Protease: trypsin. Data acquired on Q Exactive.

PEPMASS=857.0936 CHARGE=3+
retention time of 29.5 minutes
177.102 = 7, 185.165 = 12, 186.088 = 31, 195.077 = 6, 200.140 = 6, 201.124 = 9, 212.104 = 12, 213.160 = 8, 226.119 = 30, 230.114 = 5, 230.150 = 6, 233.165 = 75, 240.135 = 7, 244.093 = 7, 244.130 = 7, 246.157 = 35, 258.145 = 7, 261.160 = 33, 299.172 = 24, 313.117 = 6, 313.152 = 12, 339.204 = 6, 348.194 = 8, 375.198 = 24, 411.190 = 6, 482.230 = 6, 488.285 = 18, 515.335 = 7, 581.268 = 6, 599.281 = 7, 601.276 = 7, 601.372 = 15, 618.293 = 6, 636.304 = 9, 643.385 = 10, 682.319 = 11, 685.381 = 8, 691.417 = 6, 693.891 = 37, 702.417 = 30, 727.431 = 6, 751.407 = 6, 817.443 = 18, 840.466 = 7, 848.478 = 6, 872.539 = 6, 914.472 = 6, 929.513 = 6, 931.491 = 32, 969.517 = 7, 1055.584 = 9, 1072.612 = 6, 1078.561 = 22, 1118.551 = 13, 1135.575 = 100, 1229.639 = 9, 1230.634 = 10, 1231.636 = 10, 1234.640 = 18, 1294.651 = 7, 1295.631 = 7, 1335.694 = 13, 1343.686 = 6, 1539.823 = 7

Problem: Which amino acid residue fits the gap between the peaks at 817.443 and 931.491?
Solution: Observed 114.048, residue mass 114.043, matched to asparagine (N).

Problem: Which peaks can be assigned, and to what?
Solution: y2 +AR at 246.157, y3 +E at 375.198, y4 +I at 488.285, y5 +L at 601.372, y6 +T at 702.417, y7 +D at 817.443, y8 +N at 931.491, y9 +F at 1078.561, y10 +G at 1135.575, y11 +V at 1234.640, y12 +T at 1335.694, b2 +FI at 261.160, b3 +S at 348.194, b6 +SSN at 636.304, y6-NH3 at 685.381, y8-NH3 at 914.472, y10-NH3 at 1118.551, b6-H2O at 618.293, a2 at 233.165, IS internal at 201.124, NP internal at 212.104, PQ internal at 226.119, TQ internal at 230.114, TVG-H2O internal at 240.135, TVG internal at 258.145, PQS internal at 313.152, PQSGTQ internal at 599.281

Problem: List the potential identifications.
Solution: FISSSNPQSGTQTVGFNDTLIEAR (very strong)

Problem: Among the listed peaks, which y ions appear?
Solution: y2, y3, y4, y5, y6, y7, y8, y9, y10, y11 and y12.